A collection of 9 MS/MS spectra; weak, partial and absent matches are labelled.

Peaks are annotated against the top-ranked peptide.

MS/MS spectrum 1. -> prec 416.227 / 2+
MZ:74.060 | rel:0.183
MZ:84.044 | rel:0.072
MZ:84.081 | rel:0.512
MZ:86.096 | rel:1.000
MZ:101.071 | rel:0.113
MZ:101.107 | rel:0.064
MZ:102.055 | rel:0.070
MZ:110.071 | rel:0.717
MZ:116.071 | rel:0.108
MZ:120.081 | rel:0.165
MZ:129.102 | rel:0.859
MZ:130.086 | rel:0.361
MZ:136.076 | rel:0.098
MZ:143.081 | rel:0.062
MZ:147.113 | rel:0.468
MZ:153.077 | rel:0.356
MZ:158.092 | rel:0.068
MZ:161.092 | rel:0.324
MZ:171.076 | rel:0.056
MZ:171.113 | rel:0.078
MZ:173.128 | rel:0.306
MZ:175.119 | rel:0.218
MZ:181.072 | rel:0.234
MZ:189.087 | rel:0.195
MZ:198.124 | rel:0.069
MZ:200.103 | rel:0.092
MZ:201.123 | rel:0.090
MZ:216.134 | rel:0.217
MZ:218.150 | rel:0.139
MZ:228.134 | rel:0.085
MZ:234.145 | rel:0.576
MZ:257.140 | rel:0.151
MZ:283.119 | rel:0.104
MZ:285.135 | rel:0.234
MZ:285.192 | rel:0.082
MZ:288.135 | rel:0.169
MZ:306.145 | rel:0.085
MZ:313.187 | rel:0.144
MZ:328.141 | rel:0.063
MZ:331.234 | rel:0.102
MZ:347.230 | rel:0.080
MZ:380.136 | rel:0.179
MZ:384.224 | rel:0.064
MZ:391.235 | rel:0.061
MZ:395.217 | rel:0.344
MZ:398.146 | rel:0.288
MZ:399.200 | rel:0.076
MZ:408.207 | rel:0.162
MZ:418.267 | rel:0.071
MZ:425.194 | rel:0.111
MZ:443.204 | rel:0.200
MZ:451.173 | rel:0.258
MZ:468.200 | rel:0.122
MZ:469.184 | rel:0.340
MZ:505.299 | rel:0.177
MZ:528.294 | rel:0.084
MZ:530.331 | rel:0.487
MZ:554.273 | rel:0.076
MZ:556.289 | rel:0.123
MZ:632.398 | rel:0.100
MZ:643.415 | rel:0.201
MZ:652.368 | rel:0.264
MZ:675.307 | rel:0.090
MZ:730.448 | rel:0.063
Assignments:
- K-NH3 immonium, 84.081
- L/I immonium, 86.096
- K immonium, 101.107
- H immonium, 110.071
- F immonium, 120.081
- y1-H2O, 129.102
- y1-NH3, 130.086
- y1, 147.113
- y4-NH3++, 201.123
- y2-H2O, 216.134
- y2, 234.145
- int(FSA-H2O), 288.135
- int(FSA), 306.145
- y3, 347.230
- y4, 418.267
- y5, 505.299
- y6, 652.368
Leading candidate: [+42.0106]-HFSAISK
ID confidence: very likely, 90%

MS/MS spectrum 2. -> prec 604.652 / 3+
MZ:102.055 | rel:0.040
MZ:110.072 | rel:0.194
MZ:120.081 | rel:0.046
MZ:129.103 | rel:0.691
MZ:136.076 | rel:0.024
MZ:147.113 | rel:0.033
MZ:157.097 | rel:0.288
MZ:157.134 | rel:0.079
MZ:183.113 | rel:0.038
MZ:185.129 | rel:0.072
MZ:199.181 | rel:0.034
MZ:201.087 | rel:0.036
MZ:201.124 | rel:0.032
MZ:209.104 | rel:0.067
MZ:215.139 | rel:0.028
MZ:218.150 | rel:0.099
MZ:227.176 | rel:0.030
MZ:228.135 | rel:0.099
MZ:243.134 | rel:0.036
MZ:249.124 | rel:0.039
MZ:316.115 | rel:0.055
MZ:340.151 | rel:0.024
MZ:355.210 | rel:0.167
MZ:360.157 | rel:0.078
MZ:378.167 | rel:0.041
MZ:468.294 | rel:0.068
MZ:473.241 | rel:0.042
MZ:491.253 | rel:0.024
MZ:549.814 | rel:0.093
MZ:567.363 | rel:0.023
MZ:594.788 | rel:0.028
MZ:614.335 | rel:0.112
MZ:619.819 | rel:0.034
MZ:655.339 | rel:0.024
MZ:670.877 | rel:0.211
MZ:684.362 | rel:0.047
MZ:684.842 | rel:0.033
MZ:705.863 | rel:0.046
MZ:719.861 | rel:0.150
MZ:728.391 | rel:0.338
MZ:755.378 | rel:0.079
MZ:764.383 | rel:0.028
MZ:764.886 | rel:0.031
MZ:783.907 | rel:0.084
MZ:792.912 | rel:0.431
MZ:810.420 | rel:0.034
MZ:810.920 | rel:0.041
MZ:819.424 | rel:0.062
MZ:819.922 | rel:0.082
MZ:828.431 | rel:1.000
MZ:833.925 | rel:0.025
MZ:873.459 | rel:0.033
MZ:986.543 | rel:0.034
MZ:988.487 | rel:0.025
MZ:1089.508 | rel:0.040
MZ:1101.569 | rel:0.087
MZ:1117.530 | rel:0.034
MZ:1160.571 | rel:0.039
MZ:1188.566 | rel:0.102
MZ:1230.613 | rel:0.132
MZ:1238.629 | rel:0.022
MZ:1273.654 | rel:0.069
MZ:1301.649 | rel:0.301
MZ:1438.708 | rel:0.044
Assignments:
- E immonium, 102.055
- H immonium, 110.072
- F immonium, 120.081
- y1-H2O, 129.103
- y1, 147.113
- int(AE), 201.087
- y2-NH3, 201.124
- int(HA), 209.104
- int(LE-CO), 215.139
- y2, 218.150
- int(LE), 243.134
- int(AED), 316.115
- y3, 355.210
- y4, 468.294
- y9++, 549.814
- y5, 567.363
- y10++, 614.335
- y11++, 670.877
- y12++, 728.391
- y13-H2O++, 783.907
- y13++, 792.912
- y14-H2O++, 819.424
- y14-NH3++, 819.922
- y14++, 828.431
Leading candidate: [+42.0106]-IAEDLENRFNVLHAK picked at isotope +1
ID confidence: near certain, 99%

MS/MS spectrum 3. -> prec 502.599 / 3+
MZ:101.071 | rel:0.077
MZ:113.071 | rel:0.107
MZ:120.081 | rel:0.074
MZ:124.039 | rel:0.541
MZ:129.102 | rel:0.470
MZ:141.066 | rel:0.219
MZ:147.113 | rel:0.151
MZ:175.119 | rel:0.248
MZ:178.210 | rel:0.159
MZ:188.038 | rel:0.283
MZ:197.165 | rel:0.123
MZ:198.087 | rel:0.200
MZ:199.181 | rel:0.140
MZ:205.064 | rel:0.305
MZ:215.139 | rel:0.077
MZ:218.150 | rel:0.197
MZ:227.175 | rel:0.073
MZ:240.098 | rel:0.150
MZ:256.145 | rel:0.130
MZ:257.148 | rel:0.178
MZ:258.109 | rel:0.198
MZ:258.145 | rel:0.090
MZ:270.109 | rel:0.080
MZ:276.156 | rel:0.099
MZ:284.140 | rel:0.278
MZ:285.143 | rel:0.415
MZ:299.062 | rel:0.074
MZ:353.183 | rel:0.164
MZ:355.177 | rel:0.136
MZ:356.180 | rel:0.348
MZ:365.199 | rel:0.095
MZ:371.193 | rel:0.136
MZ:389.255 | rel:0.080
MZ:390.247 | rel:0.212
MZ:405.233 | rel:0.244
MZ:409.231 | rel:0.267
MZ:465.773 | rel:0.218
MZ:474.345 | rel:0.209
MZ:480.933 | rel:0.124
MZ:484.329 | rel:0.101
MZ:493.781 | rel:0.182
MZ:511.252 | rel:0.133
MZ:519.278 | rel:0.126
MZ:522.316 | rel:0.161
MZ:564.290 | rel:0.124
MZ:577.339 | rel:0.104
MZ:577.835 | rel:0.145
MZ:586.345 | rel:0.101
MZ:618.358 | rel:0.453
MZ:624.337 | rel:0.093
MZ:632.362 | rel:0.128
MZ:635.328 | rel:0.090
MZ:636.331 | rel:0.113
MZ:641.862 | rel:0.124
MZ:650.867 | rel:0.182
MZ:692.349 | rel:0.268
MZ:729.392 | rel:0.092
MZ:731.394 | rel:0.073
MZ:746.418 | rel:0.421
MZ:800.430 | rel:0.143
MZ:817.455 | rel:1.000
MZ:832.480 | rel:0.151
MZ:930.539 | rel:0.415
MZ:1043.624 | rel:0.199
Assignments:
- Q immonium, 101.071
- b2-CH4SO, 141.066
- y1, 175.119
- b2, 205.064
- b3-CH4SO, 270.109
- int(EQL-H2O), 353.183
- y6-NH3++, 365.199
- int(EQL), 371.193
- y3, 390.247
- y7++, 409.231
- y8++, 465.773
- precursor-CH4SO+++, 480.933
- b5-CH4SO, 511.252
- y9++, 522.316
- y10-H2O++, 577.339
- y10-NH3++, 577.835
- y10++, 586.345
- y5, 618.358
- b6-CH4SO, 624.337
- y11-H2O++, 641.862
- y11++, 650.867
- y6-NH3, 729.392
- y6, 746.418
- y7-NH3, 800.430
- y7, 817.455
- y8, 930.539
- y9, 1043.624
Leading candidate: GM[+15.9949]EQLIAQDLSKR picked at isotope +1
ID confidence: near certain, 99%

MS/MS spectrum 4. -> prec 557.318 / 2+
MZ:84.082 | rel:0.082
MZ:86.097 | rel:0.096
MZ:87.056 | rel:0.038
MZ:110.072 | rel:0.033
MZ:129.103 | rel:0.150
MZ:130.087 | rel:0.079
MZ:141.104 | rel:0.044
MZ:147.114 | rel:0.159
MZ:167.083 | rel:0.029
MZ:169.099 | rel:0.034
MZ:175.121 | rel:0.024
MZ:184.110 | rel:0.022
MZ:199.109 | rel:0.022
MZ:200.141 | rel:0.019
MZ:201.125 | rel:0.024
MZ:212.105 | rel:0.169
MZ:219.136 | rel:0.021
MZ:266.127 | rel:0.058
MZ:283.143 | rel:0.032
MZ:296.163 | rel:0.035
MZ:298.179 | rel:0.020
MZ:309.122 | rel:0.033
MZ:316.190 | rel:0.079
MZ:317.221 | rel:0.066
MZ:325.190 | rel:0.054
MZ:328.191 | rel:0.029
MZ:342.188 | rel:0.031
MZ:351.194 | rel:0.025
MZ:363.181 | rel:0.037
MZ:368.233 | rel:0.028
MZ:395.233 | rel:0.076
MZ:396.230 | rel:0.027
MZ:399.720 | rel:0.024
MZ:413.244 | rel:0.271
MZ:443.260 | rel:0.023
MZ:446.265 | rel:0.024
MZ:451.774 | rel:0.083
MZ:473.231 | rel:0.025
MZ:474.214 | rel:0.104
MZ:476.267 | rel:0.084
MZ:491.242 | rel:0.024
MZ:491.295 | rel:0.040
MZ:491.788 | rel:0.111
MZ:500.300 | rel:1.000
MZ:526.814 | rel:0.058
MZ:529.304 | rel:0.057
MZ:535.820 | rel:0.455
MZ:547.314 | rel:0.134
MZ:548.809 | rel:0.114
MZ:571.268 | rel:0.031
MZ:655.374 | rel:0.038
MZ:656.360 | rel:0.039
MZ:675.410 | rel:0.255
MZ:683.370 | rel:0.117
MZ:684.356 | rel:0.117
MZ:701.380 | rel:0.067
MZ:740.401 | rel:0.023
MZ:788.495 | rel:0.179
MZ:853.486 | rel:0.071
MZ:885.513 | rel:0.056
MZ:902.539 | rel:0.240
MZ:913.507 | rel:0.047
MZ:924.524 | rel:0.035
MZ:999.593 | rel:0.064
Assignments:
- K-NH3 immonium, 84.082
- L/I immonium, 86.097
- N immonium, 87.056
- y1-H2O, 129.103
- y1-NH3, 130.087
- y1, 147.114
- int(PN-CO), 184.110
- int(PN), 212.105
- y3, 317.221
- b6-H2O++, 325.190
- y8-NH3++, 443.260
- y4, 446.265
- y8++, 451.774
- y9-H2O++, 491.295
- y9-NH3++, 491.788
- y9++, 500.300
- y5-H2O, 529.304
- y5, 547.314
- y6, 675.410
- int(PNIKTE), 683.370
- y7, 788.495
- y8-NH3, 885.513
- y8, 902.539
- y9, 999.593
Leading candidate: [+42.0106]-APNIKTEGLK picked at isotope +1
ID confidence: near certain, 99%

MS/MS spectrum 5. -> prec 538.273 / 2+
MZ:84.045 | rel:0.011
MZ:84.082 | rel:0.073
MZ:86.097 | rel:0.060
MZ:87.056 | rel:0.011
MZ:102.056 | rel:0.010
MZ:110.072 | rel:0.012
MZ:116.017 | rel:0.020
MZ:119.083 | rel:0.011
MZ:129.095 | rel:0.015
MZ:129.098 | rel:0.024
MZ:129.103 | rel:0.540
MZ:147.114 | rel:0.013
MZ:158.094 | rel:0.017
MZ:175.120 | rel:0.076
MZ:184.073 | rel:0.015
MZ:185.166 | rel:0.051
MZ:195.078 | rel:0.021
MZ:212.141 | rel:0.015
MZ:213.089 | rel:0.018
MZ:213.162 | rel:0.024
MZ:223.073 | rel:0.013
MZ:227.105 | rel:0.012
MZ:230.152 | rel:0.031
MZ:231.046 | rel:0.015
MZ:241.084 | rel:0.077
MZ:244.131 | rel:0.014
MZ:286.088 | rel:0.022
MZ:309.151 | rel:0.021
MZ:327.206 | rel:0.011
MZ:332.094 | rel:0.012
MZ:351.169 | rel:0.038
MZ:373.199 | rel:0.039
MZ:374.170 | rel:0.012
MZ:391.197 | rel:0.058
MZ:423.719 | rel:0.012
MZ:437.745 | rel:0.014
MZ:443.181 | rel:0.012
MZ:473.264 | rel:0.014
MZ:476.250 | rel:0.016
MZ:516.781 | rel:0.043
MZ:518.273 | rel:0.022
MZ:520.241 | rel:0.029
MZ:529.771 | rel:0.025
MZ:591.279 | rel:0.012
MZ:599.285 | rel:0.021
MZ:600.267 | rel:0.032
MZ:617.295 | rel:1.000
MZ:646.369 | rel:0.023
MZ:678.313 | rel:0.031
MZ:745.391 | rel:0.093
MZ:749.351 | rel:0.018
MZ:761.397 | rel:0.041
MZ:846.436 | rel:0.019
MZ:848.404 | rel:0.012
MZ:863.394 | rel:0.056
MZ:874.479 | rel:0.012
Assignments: nothing assigned
Leading candidate: none found

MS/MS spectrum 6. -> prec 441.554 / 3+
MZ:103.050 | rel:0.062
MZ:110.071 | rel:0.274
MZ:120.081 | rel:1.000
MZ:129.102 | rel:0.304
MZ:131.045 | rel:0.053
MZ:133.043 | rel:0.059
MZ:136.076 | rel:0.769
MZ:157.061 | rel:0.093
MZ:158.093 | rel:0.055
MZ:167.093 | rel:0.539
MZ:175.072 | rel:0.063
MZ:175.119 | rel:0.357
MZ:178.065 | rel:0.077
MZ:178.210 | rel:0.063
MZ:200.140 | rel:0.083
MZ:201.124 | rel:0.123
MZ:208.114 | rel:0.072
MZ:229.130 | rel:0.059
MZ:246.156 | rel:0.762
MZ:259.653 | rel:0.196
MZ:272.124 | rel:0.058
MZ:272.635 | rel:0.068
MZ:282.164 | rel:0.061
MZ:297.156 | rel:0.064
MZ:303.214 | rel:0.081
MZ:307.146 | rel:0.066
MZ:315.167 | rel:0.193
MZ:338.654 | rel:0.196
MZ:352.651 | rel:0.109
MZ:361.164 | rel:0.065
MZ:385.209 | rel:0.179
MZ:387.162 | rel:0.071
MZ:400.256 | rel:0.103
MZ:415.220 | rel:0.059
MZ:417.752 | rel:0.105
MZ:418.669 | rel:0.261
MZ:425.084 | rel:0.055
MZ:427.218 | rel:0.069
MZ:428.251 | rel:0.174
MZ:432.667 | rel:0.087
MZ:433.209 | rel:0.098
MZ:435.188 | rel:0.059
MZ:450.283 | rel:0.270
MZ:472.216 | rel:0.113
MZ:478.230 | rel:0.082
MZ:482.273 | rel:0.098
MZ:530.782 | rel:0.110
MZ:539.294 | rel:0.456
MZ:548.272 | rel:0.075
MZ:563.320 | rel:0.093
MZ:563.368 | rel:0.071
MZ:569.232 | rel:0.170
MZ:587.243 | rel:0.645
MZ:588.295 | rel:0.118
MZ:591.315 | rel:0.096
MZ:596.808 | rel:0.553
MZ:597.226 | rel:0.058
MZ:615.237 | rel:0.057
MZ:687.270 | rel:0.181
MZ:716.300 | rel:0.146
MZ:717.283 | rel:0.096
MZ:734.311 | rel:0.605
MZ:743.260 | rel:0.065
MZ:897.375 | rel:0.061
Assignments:
- F immonium, 120.081
- y1-NH3, 158.093
- y1, 175.119
- y2, 303.214
- y6++, 417.752
- y3, 450.283
- y7++, 482.273
- y8-NH3++, 530.782
- y8++, 539.294
- y4, 563.368
- y9-NH3++, 588.295
- y9++, 596.808
Leading candidate: [+42.0106]-SDNERDIFKR picked at isotope +1
ID confidence: near certain, 99%

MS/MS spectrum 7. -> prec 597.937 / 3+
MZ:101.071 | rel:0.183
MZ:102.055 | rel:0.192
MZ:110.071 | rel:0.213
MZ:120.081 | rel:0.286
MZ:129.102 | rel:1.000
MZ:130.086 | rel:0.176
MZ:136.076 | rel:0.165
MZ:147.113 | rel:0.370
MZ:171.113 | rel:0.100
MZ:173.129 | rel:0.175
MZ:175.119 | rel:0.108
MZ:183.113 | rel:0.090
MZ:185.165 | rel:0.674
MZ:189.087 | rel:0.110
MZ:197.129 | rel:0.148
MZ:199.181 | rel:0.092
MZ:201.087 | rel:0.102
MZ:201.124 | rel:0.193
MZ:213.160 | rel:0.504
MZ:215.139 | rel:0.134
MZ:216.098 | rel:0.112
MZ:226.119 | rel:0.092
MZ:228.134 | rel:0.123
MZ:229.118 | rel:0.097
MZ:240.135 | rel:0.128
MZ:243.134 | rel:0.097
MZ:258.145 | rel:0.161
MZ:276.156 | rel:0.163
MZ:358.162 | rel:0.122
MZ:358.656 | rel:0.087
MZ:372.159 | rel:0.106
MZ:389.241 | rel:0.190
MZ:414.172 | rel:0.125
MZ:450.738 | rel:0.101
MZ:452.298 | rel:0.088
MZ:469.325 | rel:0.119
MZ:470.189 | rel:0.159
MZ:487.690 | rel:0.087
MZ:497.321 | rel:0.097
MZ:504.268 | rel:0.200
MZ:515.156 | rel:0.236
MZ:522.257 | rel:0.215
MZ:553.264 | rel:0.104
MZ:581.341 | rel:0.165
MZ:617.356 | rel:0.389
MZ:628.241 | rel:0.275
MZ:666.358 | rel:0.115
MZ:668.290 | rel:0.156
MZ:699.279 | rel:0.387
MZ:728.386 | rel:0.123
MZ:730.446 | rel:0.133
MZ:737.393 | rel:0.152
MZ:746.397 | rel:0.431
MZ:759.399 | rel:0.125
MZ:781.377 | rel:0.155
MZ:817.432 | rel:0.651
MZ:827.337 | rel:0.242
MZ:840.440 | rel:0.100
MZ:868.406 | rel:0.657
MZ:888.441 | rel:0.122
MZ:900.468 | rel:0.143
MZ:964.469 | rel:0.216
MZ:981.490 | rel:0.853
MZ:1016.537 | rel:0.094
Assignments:
- Q immonium, 101.071
- E immonium, 102.055
- H immonium, 110.071
- y1-H2O, 129.102
- y1-NH3, 130.086
- y1, 147.113
- y2-H2O, 258.145
- y2, 276.156
- int(EID), 358.162
- y3, 389.241
- b7++, 414.172
- b8++, 487.690
- y4, 504.268
- b4, 515.156
- y5, 617.356
- b5, 628.241
- b6, 699.279
- y6-H2O, 728.386
- y6, 746.397
- y7, 817.432
- b7, 827.337
- y8-CH4SO, 900.468
- y8, 964.469
Leading candidate: N[+0.9840]M[+15.9949]HDLAQM[+15.9949]AEIDLEK picked at isotope +1
ID confidence: near certain, 99%

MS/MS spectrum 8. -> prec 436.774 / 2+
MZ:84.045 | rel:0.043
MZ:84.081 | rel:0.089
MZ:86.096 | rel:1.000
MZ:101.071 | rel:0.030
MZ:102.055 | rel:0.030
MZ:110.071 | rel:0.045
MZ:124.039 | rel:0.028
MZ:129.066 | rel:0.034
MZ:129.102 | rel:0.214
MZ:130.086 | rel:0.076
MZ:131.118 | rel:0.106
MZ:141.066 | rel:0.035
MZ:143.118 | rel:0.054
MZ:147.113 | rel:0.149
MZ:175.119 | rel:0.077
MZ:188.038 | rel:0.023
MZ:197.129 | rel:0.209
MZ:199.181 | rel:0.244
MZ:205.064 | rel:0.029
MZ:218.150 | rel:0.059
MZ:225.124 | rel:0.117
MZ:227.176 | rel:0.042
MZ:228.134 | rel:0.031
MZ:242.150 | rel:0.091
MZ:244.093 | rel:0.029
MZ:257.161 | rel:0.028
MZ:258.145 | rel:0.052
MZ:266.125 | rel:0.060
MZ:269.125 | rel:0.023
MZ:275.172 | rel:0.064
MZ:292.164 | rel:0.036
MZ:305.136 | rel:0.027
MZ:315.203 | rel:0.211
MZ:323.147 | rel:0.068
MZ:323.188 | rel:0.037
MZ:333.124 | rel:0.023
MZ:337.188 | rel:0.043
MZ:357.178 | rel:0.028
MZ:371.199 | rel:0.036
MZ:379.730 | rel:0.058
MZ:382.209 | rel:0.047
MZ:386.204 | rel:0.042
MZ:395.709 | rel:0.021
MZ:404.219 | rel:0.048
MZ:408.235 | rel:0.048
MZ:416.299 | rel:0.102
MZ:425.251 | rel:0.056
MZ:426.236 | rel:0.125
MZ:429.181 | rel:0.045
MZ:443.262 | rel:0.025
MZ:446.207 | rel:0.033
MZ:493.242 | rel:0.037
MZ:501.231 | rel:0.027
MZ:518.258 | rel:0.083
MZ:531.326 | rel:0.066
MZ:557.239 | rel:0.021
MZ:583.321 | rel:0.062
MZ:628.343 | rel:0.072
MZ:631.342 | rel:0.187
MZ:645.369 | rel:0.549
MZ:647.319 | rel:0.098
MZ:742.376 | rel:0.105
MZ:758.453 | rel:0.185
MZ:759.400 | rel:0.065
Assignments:
- K-NH3 immonium, 84.081
- L/I immonium, 86.096
- y1, 175.119
- a2, 199.181
- b2, 227.176
- int(IN), 228.134
- y5++, 323.188
- y6++, 379.730
- y3, 416.299
- y4, 531.326
- y5-NH3, 628.343
- y5, 645.369
- y6, 758.453
Leading candidate: IINN[+0.9840]IKR picked at isotope +1
ID confidence: very likely, 95%

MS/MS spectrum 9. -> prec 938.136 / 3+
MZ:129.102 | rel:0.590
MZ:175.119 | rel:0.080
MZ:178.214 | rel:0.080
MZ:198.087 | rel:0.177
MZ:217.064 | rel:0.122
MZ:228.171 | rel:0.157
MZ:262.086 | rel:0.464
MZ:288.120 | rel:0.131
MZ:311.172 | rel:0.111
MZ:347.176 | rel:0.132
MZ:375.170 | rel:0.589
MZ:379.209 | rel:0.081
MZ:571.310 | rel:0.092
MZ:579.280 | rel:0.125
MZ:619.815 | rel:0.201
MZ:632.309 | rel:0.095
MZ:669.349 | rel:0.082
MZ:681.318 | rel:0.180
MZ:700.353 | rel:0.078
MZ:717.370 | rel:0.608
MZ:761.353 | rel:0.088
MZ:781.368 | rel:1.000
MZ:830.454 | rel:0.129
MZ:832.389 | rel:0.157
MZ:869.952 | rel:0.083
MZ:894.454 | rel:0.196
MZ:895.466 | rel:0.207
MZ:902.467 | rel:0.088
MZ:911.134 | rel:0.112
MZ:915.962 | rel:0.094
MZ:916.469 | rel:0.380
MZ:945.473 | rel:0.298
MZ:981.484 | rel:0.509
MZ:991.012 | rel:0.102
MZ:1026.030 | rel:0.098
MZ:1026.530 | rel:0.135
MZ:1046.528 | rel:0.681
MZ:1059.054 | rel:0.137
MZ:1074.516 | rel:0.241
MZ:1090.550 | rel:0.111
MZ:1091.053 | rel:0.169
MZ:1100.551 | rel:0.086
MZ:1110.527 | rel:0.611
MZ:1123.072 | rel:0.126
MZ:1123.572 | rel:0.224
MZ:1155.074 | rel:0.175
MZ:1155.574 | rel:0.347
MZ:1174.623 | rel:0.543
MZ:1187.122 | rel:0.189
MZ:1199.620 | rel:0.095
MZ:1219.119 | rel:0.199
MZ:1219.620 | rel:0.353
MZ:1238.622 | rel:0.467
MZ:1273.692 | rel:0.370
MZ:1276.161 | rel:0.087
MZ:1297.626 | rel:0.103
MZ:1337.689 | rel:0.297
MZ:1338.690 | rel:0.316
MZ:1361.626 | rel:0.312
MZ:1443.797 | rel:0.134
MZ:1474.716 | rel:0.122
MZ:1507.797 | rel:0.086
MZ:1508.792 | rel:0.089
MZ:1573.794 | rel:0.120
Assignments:
- y1, 175.119
- b2-CH4SO, 198.087
- int(VK), 228.171
- b2, 262.086
- int(TEG), 288.120
- b3-CH4SO, 311.172
- a3, 347.176
- b3, 375.170
- b10-H2O++, 579.280
- y10++, 619.815
- b5, 632.309
- y11++, 669.349
- b12++, 681.318
- y6-CH4SO, 717.370
- b6, 761.353
- y6, 781.368
- y7-CH4SO, 830.454
- b7, 832.389
- y7, 894.454
- y7 13C, 895.466
- b16++, 915.962
- precursor-CH4SO+++, 916.469
- b8, 945.473
- y8, 981.484
- y18++, 1026.030
- y18++ 13C, 1026.530
- a9, 1046.528
- b9, 1074.516
- y19++, 1090.550
- y19++ 13C, 1091.053
- y9, 1110.527
- y20-CH4SO++, 1123.072
- y20-CH4SO++ 13C, 1123.572
- y20++, 1155.074
- y20++ 13C, 1155.574
- y10-CH4SO, 1174.623
- y21-CH4SO++, 1187.122
- y21++, 1219.119
- y21++ 13C, 1219.620
- y10, 1238.622
- y11-CH4SO, 1273.692
- b12-CH4SO, 1297.626
- y11, 1337.689
- y11 13C, 1338.690
- b12, 1361.626
- y13-CH4SO, 1443.797
- b13, 1474.716
- y13, 1507.797
- y13 13C, 1508.792
- b14, 1573.794
Leading candidate: M[+15.9949]NIKEEAIETEGIVKESLPNTM[+15.9949]FR picked at isotope +1
ID confidence: near certain, 99%

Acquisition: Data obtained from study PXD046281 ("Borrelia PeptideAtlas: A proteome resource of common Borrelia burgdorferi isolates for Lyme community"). The material is from Borreliella burgdorferi.